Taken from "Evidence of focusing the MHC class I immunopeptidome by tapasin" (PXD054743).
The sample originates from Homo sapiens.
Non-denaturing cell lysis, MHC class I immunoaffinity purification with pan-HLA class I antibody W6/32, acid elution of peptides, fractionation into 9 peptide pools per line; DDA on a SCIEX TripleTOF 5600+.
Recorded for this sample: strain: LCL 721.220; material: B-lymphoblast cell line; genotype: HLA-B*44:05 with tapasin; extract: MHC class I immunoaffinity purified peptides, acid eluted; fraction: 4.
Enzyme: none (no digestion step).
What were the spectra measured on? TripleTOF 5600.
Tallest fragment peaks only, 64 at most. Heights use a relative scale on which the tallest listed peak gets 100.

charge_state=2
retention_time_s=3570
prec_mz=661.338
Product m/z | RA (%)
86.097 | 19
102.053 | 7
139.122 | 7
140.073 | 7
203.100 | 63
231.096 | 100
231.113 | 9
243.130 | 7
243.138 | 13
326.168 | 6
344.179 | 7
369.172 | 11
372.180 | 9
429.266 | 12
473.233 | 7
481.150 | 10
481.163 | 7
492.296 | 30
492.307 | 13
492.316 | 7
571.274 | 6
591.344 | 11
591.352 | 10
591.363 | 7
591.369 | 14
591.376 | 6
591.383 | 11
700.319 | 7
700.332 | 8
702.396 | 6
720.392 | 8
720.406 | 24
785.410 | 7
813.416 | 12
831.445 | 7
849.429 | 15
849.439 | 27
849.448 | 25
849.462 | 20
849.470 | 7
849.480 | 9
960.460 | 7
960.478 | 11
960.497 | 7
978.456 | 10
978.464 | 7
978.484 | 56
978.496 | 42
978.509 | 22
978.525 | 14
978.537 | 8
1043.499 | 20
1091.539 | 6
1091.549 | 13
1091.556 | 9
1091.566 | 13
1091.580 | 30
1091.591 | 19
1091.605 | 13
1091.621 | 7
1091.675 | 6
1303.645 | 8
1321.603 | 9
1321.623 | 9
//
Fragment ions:
86.097 imm(L/I)
203.100 a2
231.096 b2
326.168 b3-H2O
344.179 b3
372.180 internal-EIE
473.233 b4
492.296 y4
591.363 y5
702.396 y6-H2O
720.406 y6
831.445 y7-H2O
849.448 y7
960.478 y8-H2O
978.484 y8
1043.499 b9
1091.580 y9
Rank 1: TEIEEEVGRLF, probability 99%
Mods: none | Monoisotopic mass: 1320.6561 Da | Intensity explained: 45% | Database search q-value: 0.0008 | Species: Homo sapiens